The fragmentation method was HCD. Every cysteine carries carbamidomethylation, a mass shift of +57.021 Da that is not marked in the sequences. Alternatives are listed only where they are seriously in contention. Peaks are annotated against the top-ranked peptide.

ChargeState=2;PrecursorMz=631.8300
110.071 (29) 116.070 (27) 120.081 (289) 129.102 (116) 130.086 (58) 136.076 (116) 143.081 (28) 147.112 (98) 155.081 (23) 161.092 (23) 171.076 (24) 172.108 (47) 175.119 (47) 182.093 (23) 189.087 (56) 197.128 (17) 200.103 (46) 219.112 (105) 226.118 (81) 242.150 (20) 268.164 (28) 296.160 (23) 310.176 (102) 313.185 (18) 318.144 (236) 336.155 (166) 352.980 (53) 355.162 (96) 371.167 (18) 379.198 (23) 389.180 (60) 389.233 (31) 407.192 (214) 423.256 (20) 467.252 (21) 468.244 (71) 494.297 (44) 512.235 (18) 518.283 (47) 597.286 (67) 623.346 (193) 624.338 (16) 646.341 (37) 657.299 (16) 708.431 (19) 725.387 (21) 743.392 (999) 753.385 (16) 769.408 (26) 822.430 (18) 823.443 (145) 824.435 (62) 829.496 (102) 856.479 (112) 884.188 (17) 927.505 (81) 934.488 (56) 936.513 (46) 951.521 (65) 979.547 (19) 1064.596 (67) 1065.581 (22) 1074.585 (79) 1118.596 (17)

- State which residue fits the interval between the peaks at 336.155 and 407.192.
  Taking the difference yields 71.037, in agreement with alanine (A), residue mass 71.037.

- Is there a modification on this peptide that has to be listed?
  None.

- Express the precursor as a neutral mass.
  Neutral mass: 1261.645 Da; formula: (m/z − 1.00728) × 2.

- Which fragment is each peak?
  y1 147.112 | y4 518.283 | y5 646.341 | y6 743.392 | y7 856.479 | y8 927.505 | y9 1074.585 | b2 189.087 | b3 336.155 | b4 407.192 | y1-H2O 129.102 | y1-NH3 130.086 | y6-H2O 725.387 | b2-H2O 171.076 | b3-H2O 318.144 | b4-H2O 389.180 | a2 161.092 | a4 379.198 | internal FA 219.112 | internal PQ 226.118 | internal PQE 355.162 | internal IPQE 468.244 | internal PQELE 597.286 | imm(F) 120.081

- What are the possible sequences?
  - STFAIPQELEK [good, 90%]

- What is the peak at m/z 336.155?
  The ion b3 gives the peak at m/z 336.155; it corresponds to the first 3 residues (STF), charge 1+.

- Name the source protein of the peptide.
  Cullin-2 (CUL2, Q13617), residues 525 to 535.

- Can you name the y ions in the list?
  y1, y4, y5, y6, y7, y8 and y9.

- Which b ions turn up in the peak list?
  b2, b3 and b4.